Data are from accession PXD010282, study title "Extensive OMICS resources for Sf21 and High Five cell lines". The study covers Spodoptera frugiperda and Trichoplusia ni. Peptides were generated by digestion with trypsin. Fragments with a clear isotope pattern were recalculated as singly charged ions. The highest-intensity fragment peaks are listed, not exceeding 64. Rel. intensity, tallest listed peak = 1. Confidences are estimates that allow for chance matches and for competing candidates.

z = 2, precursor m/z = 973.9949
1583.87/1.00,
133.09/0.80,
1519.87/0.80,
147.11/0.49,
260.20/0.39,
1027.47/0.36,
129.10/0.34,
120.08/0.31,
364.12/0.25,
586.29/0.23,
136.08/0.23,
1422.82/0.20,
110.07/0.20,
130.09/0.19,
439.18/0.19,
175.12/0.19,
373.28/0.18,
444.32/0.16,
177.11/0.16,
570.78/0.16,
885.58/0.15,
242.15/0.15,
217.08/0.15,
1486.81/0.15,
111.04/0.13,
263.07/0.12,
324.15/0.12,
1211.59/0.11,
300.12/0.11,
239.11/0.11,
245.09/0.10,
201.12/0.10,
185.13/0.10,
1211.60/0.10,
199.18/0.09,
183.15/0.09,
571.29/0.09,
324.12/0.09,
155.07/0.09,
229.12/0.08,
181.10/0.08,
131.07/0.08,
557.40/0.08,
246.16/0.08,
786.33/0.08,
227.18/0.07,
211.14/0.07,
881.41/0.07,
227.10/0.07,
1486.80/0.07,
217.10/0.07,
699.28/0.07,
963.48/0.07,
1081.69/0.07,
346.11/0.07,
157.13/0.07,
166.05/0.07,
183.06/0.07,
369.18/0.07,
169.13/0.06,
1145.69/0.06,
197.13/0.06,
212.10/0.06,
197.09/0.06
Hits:
1) TDM(+15.99)PPEDM(+15.99)LSLQLALLK, 99%
PTMs: oxidation on M3 and oxidation on M8 | Calculated monoisotopic mass: 1945.9741 Da | Error: +0.6 ppm | Share of listed intensity explained: 48% | Neutral mass: 1945.975 Da
Peak identities: 129.10 is y1-H2O, 130.09 is y1-NH3, 147.11 is y1, 217.08 is b2, 260.20 is y2, 300.12 is b3-CH4SO, 324.15 is PPE internal, 346.11 is b3-H2O, 364.12 is b3, 373.28 is y3, 439.18 is PPED internal, 444.32 is y4, 557.40 is y5, 885.58 is y8, 1081.69 is y10-CH4SO, 1145.69 is y10, 1422.82 is y13-CH4SO, 1486.81 is y13, 1519.87 is y14-CH4SO, 1583.87 is y14